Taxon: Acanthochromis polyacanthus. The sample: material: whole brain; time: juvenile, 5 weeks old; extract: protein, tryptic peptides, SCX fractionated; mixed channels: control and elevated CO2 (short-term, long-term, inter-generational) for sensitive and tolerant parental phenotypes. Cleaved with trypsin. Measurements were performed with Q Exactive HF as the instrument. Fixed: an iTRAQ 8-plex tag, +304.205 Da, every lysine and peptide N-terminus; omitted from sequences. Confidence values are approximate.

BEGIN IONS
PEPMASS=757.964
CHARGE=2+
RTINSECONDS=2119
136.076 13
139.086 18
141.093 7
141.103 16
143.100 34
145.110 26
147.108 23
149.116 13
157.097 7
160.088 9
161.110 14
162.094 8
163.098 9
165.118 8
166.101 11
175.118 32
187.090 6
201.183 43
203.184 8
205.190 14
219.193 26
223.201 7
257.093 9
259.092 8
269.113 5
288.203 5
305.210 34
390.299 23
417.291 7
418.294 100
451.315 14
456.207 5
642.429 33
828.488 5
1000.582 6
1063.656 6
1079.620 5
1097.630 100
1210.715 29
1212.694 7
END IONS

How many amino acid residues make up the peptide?
11 residues long.

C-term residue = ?
Arginine (R)

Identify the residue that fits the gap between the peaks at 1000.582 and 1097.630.
For a gap of 97.048, the match is proline (P), with residue mass 97.053.

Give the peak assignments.
y1 = 175.12; y2 = 288.20; intact tag = 305.21; a1 = 390.30; b1 = 418.29; int PTAAD = 456.21; y5 = 642.43; y7 = 828.49; y9 = 1000.58; y10-H2O = 1079.62; y10 = 1097.63

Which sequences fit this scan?
* LPTAADLLQIR - very high, 99%